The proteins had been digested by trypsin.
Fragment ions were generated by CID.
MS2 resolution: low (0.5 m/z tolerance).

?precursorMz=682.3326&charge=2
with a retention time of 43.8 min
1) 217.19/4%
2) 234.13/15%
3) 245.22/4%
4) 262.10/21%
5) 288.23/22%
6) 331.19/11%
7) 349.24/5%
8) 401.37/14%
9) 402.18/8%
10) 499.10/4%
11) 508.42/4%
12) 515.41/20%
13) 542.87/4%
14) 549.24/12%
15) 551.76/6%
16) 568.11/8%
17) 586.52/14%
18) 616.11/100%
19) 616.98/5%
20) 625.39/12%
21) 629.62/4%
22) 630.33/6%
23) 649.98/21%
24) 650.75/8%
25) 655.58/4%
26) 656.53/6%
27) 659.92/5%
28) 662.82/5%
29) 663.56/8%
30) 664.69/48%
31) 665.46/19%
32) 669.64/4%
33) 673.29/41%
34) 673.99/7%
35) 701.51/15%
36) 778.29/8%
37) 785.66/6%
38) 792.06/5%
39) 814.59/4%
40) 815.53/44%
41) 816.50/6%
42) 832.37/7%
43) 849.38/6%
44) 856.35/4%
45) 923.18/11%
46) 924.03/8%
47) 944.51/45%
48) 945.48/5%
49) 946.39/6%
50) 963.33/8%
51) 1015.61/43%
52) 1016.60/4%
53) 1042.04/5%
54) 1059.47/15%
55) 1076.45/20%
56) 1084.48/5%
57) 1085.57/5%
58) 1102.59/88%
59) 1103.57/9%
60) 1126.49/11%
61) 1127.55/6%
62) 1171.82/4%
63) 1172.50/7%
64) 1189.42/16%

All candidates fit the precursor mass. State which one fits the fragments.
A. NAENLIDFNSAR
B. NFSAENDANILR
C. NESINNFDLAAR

Answer B: NFSAENDANILR. Matched b and y ions: 3 for A, 21 for B and 3 for C.

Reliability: 0.99
Ion assignments:
mz,ion
288.23,y2
401.37,y3
515.41,y4
586.52,y5
701.51,y6
815.53,y7
944.51,y8
1015.61,y9
508.42,y9^2
1102.59,y10
625.39,y11^2
262.10,b2
349.24,b3
549.24,b5
778.29,b7
849.38,b8
963.33,b9
1076.45,b10
1084.48,y10-18
1085.57,y10-17
245.22,b2-17
331.19,b3-18
832.37,b8-17
946.39,b9-17
1059.47,b10-17
1172.50,b11-17
234.13,a2
673.29,precursor-18^2
816.50,y7 M+1
1016.60,y9 M+1
1103.57,y10 M+1